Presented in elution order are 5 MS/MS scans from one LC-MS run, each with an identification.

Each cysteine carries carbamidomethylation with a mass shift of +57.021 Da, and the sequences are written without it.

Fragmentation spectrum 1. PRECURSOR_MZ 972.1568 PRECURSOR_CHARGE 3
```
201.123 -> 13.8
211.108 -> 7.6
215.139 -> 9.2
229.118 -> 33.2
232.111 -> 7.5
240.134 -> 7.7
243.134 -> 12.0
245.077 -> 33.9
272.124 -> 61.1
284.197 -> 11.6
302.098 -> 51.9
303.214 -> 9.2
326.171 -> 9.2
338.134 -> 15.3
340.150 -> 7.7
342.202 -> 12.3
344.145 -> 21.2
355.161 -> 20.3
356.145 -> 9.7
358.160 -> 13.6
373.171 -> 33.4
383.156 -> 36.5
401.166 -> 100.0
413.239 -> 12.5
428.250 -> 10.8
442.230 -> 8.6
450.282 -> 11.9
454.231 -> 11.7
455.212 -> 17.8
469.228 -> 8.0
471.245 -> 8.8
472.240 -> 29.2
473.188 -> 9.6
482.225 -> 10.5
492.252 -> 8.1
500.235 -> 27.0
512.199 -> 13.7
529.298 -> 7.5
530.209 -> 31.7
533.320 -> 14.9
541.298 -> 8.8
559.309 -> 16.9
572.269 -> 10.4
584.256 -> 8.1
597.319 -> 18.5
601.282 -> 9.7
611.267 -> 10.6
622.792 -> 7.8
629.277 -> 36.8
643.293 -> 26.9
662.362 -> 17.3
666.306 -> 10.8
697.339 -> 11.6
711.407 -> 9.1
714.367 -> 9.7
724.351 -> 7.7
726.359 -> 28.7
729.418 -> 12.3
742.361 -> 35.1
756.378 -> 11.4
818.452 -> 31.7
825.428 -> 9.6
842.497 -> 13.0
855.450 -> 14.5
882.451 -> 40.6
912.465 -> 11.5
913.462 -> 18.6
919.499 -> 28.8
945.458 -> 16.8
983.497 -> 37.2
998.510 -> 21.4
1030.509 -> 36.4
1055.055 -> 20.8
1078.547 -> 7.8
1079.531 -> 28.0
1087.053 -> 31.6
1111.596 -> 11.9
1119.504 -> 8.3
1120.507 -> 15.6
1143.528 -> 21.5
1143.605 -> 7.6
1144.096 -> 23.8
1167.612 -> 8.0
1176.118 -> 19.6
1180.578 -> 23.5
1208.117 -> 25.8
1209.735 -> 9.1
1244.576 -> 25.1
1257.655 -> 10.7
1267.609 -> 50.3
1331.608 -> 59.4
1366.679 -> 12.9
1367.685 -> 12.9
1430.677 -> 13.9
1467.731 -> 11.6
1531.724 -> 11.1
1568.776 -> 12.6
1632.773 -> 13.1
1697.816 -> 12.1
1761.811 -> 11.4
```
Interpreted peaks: 201.123 internal TV, 211.108 internal EV-H2O, 215.139 internal EI-CO, 229.118 internal EV, 243.134 internal EI, 245.077 internal DE, 272.124 b3, 284.197 internal IIG, 302.098 internal GDE, 303.214 y2, 340.150 internal EVE-H2O, 342.202 internal VEI, 344.145 internal DEV, 358.160 internal EVE, 373.171 a4, 383.156 b4-H2O, 401.166 b4, 413.239 internal EIIG, 428.250 internal GIKE, 450.282 y3, 471.245 internal EVEI, 472.240 a5, 473.188 internal DEVE, 482.225 b5-H2O, 492.252 y8++, 500.235 b5, 533.320 y4-CH4SO, 572.269 y9++, 597.319 y4, 601.282 a6, 611.267 b6-H2O, 622.792 y10++, 629.277 b6, 662.362 y5-CH4SO, 666.306 y11++, 714.367 a7, 724.351 b7-H2O, 726.359 y5, 742.361 b7, 818.452 y7-CH4SO, 825.428 y6, 855.450 b8, 882.451 y7, 912.465 b9, 913.462 y16-CH4SO++, 919.499 y8-CH4SO, 945.458 y16++, 983.497 y8, 998.510 y18-CH4SO++, 1030.509 y18++, 1055.055 y19-CH4SO++, 1078.547 y19-NH3++, 1079.531 y9-CH4SO, 1087.053 y19++, 1111.596 y20-CH4SO++, 1143.528 y9, 1143.605 y20++, 1176.118 y21-CH4SO++, 1180.578 y10-CH4SO, 1208.117 y21++, 1244.576 y10, 1257.655 y22++, 1267.609 y11-CH4SO, 1331.608 y11, 1366.679 y12-CH4SO, 1367.685 y12-CH4SO isotope, 1430.677 y12, 1467.731 y13-CH4SO, 1531.724 y13, 1568.776 y14-CH4SO, 1632.773 y14, 1697.816 y15-CH4SO, 1761.811 y15
Best hit: VGDEVEIIGIKETTVSTCTGVEM[Oxidation]FRK
ID confidence: 0.99
Competing matches: none in contention

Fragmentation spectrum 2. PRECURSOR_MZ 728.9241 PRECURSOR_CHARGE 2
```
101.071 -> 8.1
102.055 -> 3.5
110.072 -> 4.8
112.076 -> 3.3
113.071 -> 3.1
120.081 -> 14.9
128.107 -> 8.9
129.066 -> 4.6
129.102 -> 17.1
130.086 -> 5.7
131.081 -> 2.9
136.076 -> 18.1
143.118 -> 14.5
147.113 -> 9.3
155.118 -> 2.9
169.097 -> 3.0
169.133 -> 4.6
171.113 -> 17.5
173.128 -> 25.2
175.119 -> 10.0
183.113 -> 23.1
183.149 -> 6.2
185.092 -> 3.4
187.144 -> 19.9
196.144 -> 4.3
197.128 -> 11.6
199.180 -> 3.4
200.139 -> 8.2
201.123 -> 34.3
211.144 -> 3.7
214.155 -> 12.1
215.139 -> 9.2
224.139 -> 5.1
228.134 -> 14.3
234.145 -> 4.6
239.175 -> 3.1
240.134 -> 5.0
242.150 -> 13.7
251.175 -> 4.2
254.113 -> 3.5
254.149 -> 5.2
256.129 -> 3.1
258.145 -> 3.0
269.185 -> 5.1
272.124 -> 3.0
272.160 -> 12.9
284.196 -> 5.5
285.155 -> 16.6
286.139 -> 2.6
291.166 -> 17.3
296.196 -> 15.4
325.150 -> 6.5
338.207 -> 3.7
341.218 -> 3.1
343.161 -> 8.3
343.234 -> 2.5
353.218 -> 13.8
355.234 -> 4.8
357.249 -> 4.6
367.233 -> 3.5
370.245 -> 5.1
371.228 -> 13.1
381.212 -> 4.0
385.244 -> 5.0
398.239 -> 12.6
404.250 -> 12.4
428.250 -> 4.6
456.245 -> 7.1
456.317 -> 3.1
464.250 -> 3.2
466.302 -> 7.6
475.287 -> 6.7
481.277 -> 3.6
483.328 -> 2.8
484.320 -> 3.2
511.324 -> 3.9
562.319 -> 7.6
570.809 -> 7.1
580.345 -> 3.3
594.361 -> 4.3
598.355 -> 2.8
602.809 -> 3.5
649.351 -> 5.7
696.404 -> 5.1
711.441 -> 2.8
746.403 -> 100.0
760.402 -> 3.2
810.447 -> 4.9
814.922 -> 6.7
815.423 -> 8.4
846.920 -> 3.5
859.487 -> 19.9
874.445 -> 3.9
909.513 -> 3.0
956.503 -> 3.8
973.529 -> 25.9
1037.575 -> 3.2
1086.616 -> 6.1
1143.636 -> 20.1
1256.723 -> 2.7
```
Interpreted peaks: 129.102 y1-H2O, 130.086 y1-NH3, 143.118 internal IG-CO, 147.113 y1, 171.113 internal IG, 173.128 a2, 183.113 b2-H2O, 183.149 internal LP-CO, 185.092 internal PS, 187.144 internal TI-CO, 197.128 internal TI-H2O, 200.139 internal LN-CO, 201.123 b2, 211.144 internal LP, 215.139 internal TI, 228.134 internal LN, 234.145 y2, 240.134 internal LGS-H2O, 254.113 internal PSS-H2O, 254.149 internal TIG-H2O, 258.145 internal LGS, 272.124 internal PSS, 272.160 internal TIG, 284.196 internal IGL, 285.155 internal GLN, 291.166 y3, 296.196 b3-H2O, 341.218 internal LNL, 343.161 internal PSSA, 343.234 a4, 353.218 b4-H2O, 371.228 b4, 385.244 internal TIGL, 398.239 internal IGLN, 404.250 y4, 456.245 internal PSSAL, 466.302 b5-H2O, 475.287 y5, 562.319 y6, 580.345 b6-H2O, 598.355 b6, 649.351 y7, 711.441 b7, 746.403 y8, 859.487 y9, 956.503 y10-NH3, 973.529 y10, 1086.616 y11, 1143.636 y12, 1256.723 y13
Best hit: VTIGLNLPSSALGSK
ID confidence: 0.99
Competing matches: none in contention
Probably mixed in: QLIQVNPDILM[Oxidation]R (2+, m/z 728.40): 175.119 y1, 242.150 b2, 355.234 b3, 696.404 b6, 760.402 y6, 874.445 y7

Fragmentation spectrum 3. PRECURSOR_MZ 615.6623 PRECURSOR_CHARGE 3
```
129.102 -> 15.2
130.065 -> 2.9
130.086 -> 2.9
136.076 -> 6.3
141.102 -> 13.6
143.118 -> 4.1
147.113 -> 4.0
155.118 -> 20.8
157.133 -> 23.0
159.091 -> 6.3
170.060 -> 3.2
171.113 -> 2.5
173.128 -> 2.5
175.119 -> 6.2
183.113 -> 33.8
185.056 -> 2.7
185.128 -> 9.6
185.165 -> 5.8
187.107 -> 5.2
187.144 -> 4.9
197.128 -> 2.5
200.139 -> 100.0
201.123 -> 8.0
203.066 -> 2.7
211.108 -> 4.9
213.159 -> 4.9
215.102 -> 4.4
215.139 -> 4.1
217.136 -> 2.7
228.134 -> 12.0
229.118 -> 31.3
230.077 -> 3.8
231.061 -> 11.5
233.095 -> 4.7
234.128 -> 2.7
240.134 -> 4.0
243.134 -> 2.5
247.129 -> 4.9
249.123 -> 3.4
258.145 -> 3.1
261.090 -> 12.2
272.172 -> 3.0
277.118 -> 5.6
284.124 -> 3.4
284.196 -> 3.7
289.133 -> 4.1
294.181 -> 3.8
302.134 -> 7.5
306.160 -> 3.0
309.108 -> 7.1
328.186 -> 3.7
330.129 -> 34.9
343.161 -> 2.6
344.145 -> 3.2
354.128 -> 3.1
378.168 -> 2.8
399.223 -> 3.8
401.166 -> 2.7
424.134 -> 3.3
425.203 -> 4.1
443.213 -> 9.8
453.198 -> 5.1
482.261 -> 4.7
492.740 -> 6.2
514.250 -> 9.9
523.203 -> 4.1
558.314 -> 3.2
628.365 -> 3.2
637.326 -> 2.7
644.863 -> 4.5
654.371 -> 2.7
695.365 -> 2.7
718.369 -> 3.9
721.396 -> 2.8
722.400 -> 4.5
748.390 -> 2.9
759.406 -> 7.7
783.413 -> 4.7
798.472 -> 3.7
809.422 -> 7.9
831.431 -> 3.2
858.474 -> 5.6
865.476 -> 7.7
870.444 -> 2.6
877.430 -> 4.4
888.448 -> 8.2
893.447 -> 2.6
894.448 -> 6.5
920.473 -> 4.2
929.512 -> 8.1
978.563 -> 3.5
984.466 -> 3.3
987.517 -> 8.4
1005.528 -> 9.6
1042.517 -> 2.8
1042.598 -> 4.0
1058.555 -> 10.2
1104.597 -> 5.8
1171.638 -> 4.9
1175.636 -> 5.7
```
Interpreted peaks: 200.139 a2, 211.108 b2-NH3, 228.134 b2, 229.118 y2-H2O, 247.129 y2, 284.196 internal VLA, 328.186 internal DVL, 330.129 internal DDV, 343.161 b3, 344.145 internal IDD, 378.168 y3, 399.223 internal DVLA, 443.213 internal IDDV, 644.863 y11++, 748.390 y6, 809.422 y14++, 877.430 y7, 987.517 y8-H2O, 1005.528 y8, 1104.597 y9, 1175.636 y10
Best hit: NIDDVLAVKEKELMEV
ID confidence: 0.99
Competing matches: none in contention

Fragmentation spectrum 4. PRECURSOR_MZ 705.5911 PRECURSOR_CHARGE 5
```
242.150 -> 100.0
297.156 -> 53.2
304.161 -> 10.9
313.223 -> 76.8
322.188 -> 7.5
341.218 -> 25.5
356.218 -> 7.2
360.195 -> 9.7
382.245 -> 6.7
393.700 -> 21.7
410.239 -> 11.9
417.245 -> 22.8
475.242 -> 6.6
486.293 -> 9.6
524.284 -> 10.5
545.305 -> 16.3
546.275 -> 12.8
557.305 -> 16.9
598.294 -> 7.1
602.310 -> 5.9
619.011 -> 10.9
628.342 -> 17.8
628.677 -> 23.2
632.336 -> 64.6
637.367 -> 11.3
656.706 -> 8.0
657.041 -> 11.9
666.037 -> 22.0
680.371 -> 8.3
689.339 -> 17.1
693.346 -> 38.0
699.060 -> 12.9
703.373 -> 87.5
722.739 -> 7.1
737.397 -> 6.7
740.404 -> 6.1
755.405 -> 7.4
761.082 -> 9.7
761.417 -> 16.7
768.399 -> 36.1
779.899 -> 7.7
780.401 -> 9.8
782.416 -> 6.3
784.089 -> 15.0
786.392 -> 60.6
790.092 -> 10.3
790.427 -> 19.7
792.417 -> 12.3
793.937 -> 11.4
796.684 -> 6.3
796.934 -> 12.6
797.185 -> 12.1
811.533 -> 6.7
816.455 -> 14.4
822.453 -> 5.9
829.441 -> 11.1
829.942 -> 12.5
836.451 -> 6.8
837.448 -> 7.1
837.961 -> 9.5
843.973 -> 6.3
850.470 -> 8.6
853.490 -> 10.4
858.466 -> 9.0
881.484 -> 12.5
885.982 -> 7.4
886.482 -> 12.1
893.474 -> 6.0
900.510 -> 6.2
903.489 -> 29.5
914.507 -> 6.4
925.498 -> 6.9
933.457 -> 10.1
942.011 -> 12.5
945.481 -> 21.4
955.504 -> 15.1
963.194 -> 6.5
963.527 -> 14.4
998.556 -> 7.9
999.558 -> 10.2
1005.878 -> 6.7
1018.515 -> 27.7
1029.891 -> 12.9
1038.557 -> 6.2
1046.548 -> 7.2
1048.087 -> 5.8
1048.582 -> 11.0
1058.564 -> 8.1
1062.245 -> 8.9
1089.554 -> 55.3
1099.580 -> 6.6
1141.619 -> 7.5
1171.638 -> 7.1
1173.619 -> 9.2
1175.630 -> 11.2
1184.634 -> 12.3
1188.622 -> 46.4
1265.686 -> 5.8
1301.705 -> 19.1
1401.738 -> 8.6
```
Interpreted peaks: 242.150 b3, 297.156 internal PAQ, 304.161 y2, 313.223 a4, 322.188 internal AHL, 341.218 b4, 410.239 internal PAQI, 417.245 y3, 524.284 internal PAQIN, 545.305 y4, 632.336 y5, 637.367 b7, 703.373 y6, 755.405 y14++, 816.455 y7, 903.489 y8, 925.498 y25+++, 963.194 y26+++, 963.527 y26+++ isotope, 999.558 b19-NH3++, 1005.878 y27+++, 1018.515 y9, 1046.548 y19++, 1089.554 y10, 1188.622 y11, 1301.705 y12
Best hit: IAGVPAQINIAEVRKPELDAHLVADSIASQLER
ID confidence: 0.99
Competing matches: none in contention

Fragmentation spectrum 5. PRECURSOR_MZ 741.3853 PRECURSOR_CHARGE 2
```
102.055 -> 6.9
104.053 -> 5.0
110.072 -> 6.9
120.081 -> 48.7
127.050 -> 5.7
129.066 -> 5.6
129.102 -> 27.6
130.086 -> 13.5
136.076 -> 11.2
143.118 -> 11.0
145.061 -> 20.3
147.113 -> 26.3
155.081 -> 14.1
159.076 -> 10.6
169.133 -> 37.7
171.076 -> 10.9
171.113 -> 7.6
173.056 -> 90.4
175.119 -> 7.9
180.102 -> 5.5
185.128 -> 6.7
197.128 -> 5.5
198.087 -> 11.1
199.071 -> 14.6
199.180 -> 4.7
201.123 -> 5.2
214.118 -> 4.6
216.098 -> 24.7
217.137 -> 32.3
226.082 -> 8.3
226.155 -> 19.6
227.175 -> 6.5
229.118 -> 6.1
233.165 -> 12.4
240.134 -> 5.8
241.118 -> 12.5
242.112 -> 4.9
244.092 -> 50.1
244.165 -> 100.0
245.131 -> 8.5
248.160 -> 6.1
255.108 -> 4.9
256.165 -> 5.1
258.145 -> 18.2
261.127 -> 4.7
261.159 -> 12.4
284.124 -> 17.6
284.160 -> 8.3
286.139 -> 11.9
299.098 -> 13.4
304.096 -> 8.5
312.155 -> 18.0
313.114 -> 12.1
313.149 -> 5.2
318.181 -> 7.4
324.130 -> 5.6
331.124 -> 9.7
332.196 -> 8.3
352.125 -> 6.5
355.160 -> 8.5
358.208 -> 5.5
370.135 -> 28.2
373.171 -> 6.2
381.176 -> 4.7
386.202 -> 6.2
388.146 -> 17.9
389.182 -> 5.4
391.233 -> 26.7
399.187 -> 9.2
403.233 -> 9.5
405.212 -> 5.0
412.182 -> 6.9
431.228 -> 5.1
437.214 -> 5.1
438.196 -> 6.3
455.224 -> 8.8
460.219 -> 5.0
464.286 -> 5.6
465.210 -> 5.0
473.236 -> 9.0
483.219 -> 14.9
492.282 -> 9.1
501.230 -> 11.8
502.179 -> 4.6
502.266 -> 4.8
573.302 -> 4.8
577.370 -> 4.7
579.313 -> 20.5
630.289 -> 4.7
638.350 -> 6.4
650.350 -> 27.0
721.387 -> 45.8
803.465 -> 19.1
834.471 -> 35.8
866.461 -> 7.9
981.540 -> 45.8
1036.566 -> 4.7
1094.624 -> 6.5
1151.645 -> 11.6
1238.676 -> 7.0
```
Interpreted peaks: 120.081 imm. F, 129.066 internal GA, 129.102 y1-H2O, 130.086 y1-NH3, 143.118 internal GL-CO, 145.061 a2, 147.113 y1, 159.076 internal AS, 171.113 internal GL, 173.056 b2, 185.128 internal LA, 216.098 a3, 226.082 b3-H2O, 226.155 y2-H2O, 233.165 internal LF-CO, 240.134 internal SGL-H2O, 244.092 b3, 244.165 y2, 256.165 internal LAA, 258.145 internal SGL, 261.159 internal LF, 313.114 b4-H2O, 318.181 internal GLF, 331.124 b4, 332.196 internal FLA, 370.135 b5-H2O, 388.146 b5, 391.233 y3, 403.233 internal FLAA, 405.212 internal SGLF, 473.236 a6, 483.219 b6-H2O, 492.282 y4, 501.230 b6, 579.313 y5, 630.289 b7-H2O, 650.350 y6, 721.387 y7, 834.471 y8, 981.540 y9, 1094.624 y10, 1151.645 y11, 1238.676 y12
Best hit: DGASGLFLAASTFPK
ID confidence: 0.99
Competing matches: none in contention

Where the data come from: The sample under study is from Aliivibrio salmonicida LFI1238. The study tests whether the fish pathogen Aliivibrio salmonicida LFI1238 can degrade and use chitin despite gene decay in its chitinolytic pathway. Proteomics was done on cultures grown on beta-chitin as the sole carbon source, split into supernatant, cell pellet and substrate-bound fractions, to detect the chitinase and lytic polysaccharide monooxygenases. Sample details: strain: LFI1238; medium: minimal medium with 1% beta-chitin as sole carbon source; time: mid-exponential phase. Protease: trypsin. Fragmentation by HCD; spectra measured on Q Exactive.